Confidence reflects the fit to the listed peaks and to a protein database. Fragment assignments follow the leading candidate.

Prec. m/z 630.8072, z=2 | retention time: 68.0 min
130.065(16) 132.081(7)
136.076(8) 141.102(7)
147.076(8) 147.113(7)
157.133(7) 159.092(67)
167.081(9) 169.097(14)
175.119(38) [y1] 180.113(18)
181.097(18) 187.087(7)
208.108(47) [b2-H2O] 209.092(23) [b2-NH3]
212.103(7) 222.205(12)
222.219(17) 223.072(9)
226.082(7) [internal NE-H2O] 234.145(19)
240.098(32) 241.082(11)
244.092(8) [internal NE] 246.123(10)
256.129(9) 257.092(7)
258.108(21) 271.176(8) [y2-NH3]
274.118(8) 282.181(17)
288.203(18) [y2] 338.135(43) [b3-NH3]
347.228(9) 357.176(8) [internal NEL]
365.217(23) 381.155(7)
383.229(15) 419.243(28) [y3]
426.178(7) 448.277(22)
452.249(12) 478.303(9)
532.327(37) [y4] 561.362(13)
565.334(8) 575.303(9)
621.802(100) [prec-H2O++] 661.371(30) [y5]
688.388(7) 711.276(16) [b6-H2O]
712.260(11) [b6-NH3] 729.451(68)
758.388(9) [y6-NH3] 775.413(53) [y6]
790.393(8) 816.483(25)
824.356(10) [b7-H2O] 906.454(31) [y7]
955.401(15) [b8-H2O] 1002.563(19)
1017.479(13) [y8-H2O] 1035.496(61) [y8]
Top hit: QPEMNELMLR, probability 0.99
Modified residues: none; Mass error: -0.3 ppm; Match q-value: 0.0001; Stretches of unproven order: Q1-P2
Probable co-eluting peptide: EQWSPALTISK (2+), giving 147.113 is y1; 234.145 is y2; 258.108 is b2; 347.228 is y3; 448.277 is y4; 561.362 is y5; 729.451 is y7; 816.483 is y8; 1002.563 is y9

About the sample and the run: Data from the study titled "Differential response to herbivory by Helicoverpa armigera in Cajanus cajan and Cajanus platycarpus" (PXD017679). The sample was prepared from Cajanus cajan. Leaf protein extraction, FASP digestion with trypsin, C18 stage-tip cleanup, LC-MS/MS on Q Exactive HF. Sample conditions: material: leaf. Peptides were generated by digestion with trypsin. Mass spectrometer: Q Exactive HF.